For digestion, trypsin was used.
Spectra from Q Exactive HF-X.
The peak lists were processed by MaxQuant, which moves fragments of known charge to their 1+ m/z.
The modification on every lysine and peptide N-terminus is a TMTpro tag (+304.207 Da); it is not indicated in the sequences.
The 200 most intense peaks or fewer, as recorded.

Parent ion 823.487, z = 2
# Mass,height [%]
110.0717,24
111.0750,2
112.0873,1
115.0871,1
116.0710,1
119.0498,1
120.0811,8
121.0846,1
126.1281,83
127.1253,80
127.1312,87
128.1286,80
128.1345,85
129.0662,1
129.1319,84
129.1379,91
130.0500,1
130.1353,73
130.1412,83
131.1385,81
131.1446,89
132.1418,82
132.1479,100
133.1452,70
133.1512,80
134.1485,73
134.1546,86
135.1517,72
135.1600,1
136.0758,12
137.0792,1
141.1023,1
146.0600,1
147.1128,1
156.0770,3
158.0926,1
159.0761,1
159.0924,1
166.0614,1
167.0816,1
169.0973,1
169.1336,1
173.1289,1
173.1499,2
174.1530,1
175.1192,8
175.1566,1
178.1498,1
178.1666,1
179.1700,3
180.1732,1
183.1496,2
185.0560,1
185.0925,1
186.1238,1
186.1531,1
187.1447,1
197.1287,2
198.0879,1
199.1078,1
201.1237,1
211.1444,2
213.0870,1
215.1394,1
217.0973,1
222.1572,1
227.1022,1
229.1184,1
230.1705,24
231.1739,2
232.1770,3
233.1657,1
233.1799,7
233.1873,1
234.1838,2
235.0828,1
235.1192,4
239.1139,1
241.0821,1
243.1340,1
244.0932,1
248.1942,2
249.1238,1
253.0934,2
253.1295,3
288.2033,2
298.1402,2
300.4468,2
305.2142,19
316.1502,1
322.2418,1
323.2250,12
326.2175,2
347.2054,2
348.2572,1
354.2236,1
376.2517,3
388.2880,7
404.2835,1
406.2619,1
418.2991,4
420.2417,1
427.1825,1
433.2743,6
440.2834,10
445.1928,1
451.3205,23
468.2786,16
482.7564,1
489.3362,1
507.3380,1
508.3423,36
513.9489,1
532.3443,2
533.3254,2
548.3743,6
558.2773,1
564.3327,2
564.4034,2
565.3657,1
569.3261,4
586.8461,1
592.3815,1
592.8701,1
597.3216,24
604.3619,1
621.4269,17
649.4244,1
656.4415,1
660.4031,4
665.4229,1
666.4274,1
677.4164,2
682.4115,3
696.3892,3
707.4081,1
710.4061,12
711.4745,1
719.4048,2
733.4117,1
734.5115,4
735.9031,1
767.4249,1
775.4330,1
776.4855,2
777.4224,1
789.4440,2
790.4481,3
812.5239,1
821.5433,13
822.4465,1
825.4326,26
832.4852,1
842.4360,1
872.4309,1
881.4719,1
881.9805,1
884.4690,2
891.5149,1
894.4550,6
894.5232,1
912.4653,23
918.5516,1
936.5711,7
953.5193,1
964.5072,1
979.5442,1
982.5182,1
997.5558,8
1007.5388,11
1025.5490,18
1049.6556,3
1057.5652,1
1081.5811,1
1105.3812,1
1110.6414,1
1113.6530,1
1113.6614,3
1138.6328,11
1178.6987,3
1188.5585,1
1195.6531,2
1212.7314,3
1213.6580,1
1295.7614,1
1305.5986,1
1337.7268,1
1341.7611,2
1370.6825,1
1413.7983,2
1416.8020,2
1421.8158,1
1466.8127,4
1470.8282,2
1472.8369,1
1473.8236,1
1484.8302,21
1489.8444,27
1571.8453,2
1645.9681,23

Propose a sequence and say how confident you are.
1. YEIDSLIGK	99%

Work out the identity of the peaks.
451.32 -> y1, 508.34 -> y2, 621.43 -> y3, 734.51 -> y4, 821.54 -> y5, 936.57 -> y6, 1049.66 -> y7, 1178.70 -> y8, 468.28 -> b1, 597.32 -> b2, 710.41 -> b3, 825.43 -> b4, 912.47 -> b5, 1025.55 -> b6, 1138.63 -> b7, 1195.65 -> b8, 918.55 -> y6-H2O, 894.46 -> b5-H2O, 1007.54 -> b6-H2O, 440.28 -> a1, 569.33 -> a2, 682.41 -> a3, 884.47 -> a5, 997.56 -> a6, 1110.64 -> a7, 1645.97 -> parent, 173.13 -> internal-SL-CO, 201.12 -> internal-SL, 215.14 -> internal-EI-CO, 229.12 -> internal-ID, 243.13 -> internal-EI, 298.14 -> internal-IDS-H2O, 316.15 -> internal-IDS, 445.19 -> internal-EIDS, 136.08 -> Y immonium, 305.21 -> intact tag, 126.13 -> reporter ion, 127.13 -> reporter ion, 127.13 -> reporter ion, 128.13 -> reporter ion, 128.13 -> reporter ion, 129.13 -> reporter ion, 129.14 -> reporter ion, 130.14 -> reporter ion, 130.14 -> reporter ion, 131.14 -> reporter ion, 131.14 -> reporter ion, 132.14 -> reporter ion, 132.15 -> reporter ion, 133.15 -> reporter ion, 133.15 -> reporter ion, 134.15 -> reporter ion, 134.15 -> reporter ion, 135.15 -> reporter ion, 135.16 -> reporter ion, 137.08 -> Y immonium M+1

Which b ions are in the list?
b1, b2, b3, b4, b5, b6, b7 and b8.

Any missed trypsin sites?
There are none.

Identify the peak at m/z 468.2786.
The identity of the m/z 468.2786 peak is b1: the first residue (Y), charge 1+.